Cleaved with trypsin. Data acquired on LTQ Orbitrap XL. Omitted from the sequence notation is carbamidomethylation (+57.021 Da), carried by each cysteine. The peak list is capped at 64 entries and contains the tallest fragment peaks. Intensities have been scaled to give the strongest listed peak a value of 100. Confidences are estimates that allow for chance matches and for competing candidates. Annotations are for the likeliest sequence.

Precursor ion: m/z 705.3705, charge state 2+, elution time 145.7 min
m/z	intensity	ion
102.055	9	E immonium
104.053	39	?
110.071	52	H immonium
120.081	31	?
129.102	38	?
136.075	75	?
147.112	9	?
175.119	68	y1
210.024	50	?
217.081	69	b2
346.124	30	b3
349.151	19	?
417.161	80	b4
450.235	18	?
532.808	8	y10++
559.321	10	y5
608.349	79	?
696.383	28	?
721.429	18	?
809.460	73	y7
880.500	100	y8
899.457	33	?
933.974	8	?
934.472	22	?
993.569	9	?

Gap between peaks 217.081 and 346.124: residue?
Peak-to-peak difference 129.043; matches glutamate (E), residue mass 129.043.

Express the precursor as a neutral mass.
1408.726 Da, where the mass equals 2 times (m/z − 1.00728).

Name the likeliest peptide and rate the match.
SEEAIAHLAELAR, 0.98

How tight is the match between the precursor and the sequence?
The calculated value is m/z 705.3728, and the resulting error is -3.3 ppm.

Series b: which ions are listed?
b2, b3 and b4.

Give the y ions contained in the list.
y1, y5, y7, y8 and y10.